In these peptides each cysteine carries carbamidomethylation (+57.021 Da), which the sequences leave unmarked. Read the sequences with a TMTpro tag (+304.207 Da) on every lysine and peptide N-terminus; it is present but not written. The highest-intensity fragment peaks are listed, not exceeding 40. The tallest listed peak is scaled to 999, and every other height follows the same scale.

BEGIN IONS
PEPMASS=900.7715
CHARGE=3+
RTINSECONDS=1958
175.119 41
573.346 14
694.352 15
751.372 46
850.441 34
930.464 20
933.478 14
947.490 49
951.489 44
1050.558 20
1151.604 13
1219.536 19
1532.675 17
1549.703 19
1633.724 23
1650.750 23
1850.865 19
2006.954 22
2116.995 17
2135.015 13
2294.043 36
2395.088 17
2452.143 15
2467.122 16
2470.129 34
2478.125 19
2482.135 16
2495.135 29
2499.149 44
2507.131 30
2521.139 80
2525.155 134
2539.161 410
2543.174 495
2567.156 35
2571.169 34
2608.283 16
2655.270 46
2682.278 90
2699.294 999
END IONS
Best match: TCQGVTVTGQQCEGTSEEIRR 99%
Modifications: only the fixed ones; Elemental formula: C101[13C]7H183N33[15N]2O41S2; Explained intensity: 16%; From protein: Adhesion G protein-coupled receptor B3 (Adgrb3, D4A831); Residues: 481-501; Organism: Rattus norvegicus; Order not fixed by the main ion series: T1-C2, G9-E13, G14-E17, E18-R20
Assignments: 175.119 = y1, 573.346 = y4, 694.352 = b3, 751.372 = b4, 850.441 = b5, 930.464 = y8-17, 933.478 = b6-18, 947.490 = y8, 951.489 = b6, 1050.558 = b7, 1151.604 = b8, 1219.536 = y10-17, 1532.675 = y13-17, 1549.703 = y13, 1633.724 = y14-17, 1650.750 = y14, 1850.865 = y16, 2006.954 = y18, 2116.995 = y19-18, 2135.015 = y19

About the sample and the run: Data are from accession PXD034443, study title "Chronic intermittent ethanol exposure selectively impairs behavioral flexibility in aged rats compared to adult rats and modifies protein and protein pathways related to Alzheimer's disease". Sample source (organism): Rattus norvegicus. Sample conditions: material: hippocampus; time: aged (70 weeks old at start); tmt mix: ethanol gavage and water gavage rats; fraction: 13. Cleavage enzyme: trypsin. Tandem mass spectra were obtained on Q Exactive HF.